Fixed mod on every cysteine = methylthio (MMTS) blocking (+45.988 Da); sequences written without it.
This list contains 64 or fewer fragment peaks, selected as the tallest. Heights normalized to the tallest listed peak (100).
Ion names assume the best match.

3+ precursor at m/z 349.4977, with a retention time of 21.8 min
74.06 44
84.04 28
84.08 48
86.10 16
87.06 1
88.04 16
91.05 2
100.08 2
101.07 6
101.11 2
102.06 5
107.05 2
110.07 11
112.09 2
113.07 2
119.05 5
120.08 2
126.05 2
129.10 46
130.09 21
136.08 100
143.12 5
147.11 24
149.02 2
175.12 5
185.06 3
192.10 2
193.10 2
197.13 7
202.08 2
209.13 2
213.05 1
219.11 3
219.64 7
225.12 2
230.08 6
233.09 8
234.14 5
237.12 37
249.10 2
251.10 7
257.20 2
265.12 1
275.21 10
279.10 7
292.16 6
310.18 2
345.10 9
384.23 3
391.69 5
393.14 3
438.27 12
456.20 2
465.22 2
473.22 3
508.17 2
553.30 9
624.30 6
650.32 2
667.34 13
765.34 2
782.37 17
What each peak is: 147.11 = y1, 74.06 = y1^2+, 275.21 = y2, 438.27 = y3, 219.64 = y3^2+, 553.30 = y4, 667.34 = y5, 782.37 = y6, 391.69 = y6^2+, 473.22 = y7^2+, 265.12 = b2, 129.10 = y1-18, 130.09 = y1-17, 257.20 = y2-18, 650.32 = y5-17, 765.34 = y6-17, 237.12 = a2, 202.08 = int. DN-28, 230.08 = int. DN, 251.10 = int. YD-28, 279.10 = int. YD, 292.16 = int. YK, 345.10 = int. DND, 393.14 = int. YDN, 508.17 = int. YDND, 84.08 = imm. K-17, 87.06 = imm. N, 88.04 = imm. D, 101.11 = imm. K, 136.08 = imm. Y
Sequences that fit:
* TYDNDYKK (confidence 99%)
PTMs: none
Protein match: Oligopeptide transporter 1 (OPT1, P40897)
Location: 776-783
Observed mass: 1045.471 Da
Residues the ladder does not order: none

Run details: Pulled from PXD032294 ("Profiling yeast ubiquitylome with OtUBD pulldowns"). The biological material was derived from Saccharomyces cerevisiae. Conditions of this sample: material: whole cell lysate, affinity pulldown eluate; medium: YPD; time: mid-exponential phase. Enzymatic digestion was performed using trypsin. Which instrument? Q Exactive.